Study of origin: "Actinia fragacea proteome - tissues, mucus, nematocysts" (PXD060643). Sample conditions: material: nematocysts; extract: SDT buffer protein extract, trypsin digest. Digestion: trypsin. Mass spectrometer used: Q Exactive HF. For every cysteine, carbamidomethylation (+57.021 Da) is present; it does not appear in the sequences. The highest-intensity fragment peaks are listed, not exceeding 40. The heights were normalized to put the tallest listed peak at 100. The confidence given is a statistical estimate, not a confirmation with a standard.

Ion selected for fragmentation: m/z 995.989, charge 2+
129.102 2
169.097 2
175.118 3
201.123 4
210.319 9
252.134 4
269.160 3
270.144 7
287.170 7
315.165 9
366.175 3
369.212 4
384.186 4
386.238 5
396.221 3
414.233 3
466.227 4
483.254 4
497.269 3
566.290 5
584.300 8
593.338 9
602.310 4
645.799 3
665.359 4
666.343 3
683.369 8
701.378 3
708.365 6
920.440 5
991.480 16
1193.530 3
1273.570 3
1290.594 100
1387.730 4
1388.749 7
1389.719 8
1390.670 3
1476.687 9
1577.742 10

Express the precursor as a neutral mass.
By the relation M = (m/z − 1.00728) × 2, M is 1989.963 Da.

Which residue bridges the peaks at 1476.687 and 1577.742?
The observed gap, 101.055, agrees with the residue mass of threonine (T), 101.048.

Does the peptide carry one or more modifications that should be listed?
No modifications to list.

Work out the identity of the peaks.
175.118,y1+
593.338,y5+
708.365,y6+
920.440,y8+
991.480,y9+
1193.530,y11+
1290.594,y12+
645.799,y12++
1476.687,y14+
1577.742,y15+
315.165,b4+
414.233,b5+
602.310,b7+
701.378,b8+
1273.570,y12-NH3+
396.221,b5-H2O+
497.269,b6-H2O+
584.300,b7-H2O+
683.369,b8-H2O+
287.170,a4+
386.238,a5+
169.097,int. AP
201.123,int. VT

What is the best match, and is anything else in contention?
GTGVVTSVPSDAPDDYAALR
Estimated confidence: firm